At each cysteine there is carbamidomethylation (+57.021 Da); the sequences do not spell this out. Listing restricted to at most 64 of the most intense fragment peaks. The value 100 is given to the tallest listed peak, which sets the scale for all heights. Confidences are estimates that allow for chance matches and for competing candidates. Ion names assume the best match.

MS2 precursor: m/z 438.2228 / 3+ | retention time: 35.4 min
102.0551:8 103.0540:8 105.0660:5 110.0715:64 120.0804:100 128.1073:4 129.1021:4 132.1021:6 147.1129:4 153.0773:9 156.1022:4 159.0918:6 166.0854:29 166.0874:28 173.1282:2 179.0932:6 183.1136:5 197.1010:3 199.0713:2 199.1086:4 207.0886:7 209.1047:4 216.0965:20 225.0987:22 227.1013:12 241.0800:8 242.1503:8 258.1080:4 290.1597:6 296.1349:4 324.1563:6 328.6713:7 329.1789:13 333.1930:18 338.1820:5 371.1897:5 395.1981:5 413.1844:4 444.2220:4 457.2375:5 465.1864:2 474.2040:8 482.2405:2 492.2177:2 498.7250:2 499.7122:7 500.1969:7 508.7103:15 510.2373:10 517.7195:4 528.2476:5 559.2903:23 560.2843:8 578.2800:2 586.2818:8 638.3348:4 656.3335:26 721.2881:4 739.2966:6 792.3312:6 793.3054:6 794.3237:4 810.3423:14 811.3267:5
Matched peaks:
Imm-E	102.0551
y1-18	129.1021
y1	147.1129
Imm-W	159.0918
b2-17	199.0713
b2	216.0965
y5^2	328.6713
b3	329.1789
y2	333.1930
int LQE	371.1897
y3-18	444.2220
b4	457.2375
y4	559.2903
b5	586.2818
y5-18	638.3348
y5	656.3335
Assignment: SQLQEAPPEWK (very high)
PTMs: none
Formula: C59H89N15O19
Intensity explained: 24%
Bonds covered: 8 of 10
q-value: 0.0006
Neutral mass: 1311.647 Da
Residues the ladder does not order: S1-Q2, P8-E9

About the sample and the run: The sample was sourced from Mus musculus. Experimental condition: material: plasma-derived exosomes; treatment: macrophage depletion. The sample was digested using trypsin. Spectra from Q Exactive.